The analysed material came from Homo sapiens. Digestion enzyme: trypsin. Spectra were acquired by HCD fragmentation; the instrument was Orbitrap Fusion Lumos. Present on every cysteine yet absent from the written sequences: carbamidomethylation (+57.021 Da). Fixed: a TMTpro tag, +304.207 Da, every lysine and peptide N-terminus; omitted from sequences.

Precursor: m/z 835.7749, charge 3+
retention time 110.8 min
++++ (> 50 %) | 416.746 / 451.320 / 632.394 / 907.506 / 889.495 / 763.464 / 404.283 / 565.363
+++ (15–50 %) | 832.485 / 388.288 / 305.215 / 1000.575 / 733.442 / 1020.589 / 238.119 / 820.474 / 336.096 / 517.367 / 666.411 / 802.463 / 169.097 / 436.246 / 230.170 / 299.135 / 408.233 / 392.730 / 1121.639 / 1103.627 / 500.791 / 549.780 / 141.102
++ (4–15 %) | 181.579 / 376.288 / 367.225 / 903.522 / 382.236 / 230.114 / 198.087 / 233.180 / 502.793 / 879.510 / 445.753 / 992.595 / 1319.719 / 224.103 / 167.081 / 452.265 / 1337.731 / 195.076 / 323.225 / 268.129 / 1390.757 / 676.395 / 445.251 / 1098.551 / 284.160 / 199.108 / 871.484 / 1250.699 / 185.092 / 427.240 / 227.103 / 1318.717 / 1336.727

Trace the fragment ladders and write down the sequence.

The uncharged mass of the precursor at m/z 835.7749 (3+) is 2504.303 Da.

The y ions, taken from the C-terminus, build up from water plus a proton (19.018):
y1 451.320: +432.302 = K(+304.21)
y2 565.363: +114.043 = N
y3 666.411: +101.048 = T
y4 763.464: +97.053 = P
y? 1098.551: +335.087 = an unread stretch
From: last y ion; to: whole peptide (MH+); difference: 1406.76 = an unread stretch

b series, read from the N-terminus, beginning at a proton (1.007):
b1 404.283: +403.276 = V with the terminal +304.21
b2 517.367: +113.084 = L/I
b3 632.394: +115.027 = D
b4 733.442: +101.048 = T
b5 820.474: +87.032 = S
b6 907.506: +87.032 = S
b7 1020.589: +113.083 = L/I
b8 1121.639: +101.050 = T
b10 1336.727: +215.088 = a gap that fits N + T, or Q + S (order open)

Given the precursor mass, the b ion at 1336.727 and the y ion at 1098.551 break bonds that are 71.04 apart: A

These singly charged ions give only part of the sequence: VLDTSSLT{215.088}A{335.087}PTNK. Any L could be I.

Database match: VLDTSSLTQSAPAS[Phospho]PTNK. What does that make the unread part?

215.088 Da is QS, whose residues add up to 215.091.
335.087 Da is PAS[Phospho], whose residues add up to 335.088.
The peptide's calculated mass is 2504.302 Da.

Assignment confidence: 0.99
Annotated peaks:
mz,ion
416.75,y5-H3PO4++
451.32,y1
632.39,b3
907.51,b6
889.50,b6-H2O
763.46,y4
404.28,b1
565.36,y2
832.49,y5-H3PO4
305.22,tag ion
1000.58,y7-H3PO4
733.44,b4
1020.59,b7
820.47,b5
336.10,internal PAS[Phospho]
517.37,b2
666.41,y3
802.46,b5-H2O
169.10,internal AP
1121.64,b8
1103.63,b8-H2O
500.79,y7-H3PO4++
549.78,y7++
141.10,internal AP-CO
376.29,a1
903.52,y6-H3PO4
382.24,y4++
230.11,internal TQ
879.51,a6
992.60,a7
1319.72,b10-H2O isotope
452.27,y6-H3PO4++
1337.73,b10 isotope
1098.55,y7
199.11,internal PT
1318.72,b10-H2O
1336.73,b10